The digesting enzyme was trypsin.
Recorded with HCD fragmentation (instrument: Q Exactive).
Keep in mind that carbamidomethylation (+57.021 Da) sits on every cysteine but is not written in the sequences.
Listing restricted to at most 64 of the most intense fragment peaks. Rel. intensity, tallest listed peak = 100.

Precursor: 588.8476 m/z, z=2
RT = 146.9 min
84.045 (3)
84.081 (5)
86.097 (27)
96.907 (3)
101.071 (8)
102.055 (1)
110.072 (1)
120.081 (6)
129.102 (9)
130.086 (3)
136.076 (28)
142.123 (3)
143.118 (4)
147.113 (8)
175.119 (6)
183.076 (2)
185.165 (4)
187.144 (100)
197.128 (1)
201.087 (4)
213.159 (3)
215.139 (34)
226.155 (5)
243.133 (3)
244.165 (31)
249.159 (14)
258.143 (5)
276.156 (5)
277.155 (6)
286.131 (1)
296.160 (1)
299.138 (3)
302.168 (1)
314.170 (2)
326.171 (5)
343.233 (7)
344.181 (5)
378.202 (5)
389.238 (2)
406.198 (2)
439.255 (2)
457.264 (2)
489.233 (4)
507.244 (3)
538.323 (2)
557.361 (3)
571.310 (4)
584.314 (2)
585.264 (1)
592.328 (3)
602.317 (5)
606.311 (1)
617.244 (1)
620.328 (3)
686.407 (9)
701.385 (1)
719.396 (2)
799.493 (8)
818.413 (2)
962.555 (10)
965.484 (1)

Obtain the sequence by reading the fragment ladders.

A neutral mass of 1175.681 Da follows from the precursor at m/z 588.8476 with charge 2+.

y ladder from the C-terminus, baseline water + proton = 19.018:
y1 147.113: +128.095 = K
y2 244.165: +97.052 = P
y3 343.233: +99.068 = V
y5 557.361: +214.128 = a gap that may be L/I + T (this step gives no order)
y6 686.407: +129.046 = E
y7 799.493: +113.086 = L/I
y8 962.555: +163.062 = Y
Step from the final y ion to the whole peptide (MH+): 214.13 = a gap that may be L/I + T (this step gives no order)

The b ladder begins at 1.007 (a proton) and is read from the N-terminus:
b2 215.139: +214.132 = a gap that may be L/I + T (this step gives no order)
b3 378.202: +163.063 = Y
b5 620.328: +242.126 = a gap that may be E + L/I, or K + N (this step gives no order)

Result: [214.132]YLE[214.128]VPK, incomplete where a mass is shown. L stands for leucine or isoleucine, which have the same mass.

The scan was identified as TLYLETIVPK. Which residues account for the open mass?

TL weighs 214.132, for the gap of 214.132.
TI weighs 214.132, for the gap of 214.128.
The peptide's calculated mass is 1175.680 Da.

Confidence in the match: firm
Annotated peaks:
| m/z | ion |
|---|---|
| 84.045 | immonium E-H2O |
| 84.081 | immonium K-NH3 |
| 86.097 | immonium L/I |
| 102.055 | immonium E |
| 129.102 | y1-H2O |
| 130.086 | y1-NH3 |
| 136.076 | immonium Y |
| 147.113 | y1 |
| 185.165 | int(IV-CO) |
| 187.144 | a2 |
| 197.128 | b2-H2O |
| 213.159 | int(IV) |
| 215.139 | b2 |
| 226.155 | y2-H2O |
| 243.133 | int(LE) |
| 244.165 | y2 |
| 249.159 | int(LY-CO) |
| 277.155 | int(LY) |
| 326.171 | int(LET-H2O) |
| 343.233 | y3 |
| 344.181 | int(LET) |
| 378.202 | b3 |
| 406.198 | int(YLE) |
| 457.264 | int(LETI) |
| 507.244 | int(YLET) |
| 538.323 | y9 2+ |
| 557.361 | y5 |
| 602.317 | b5-H2O |
| 620.328 | b5 |
| 686.407 | y6 |
| 799.493 | y7 |
| 962.555 | y8 |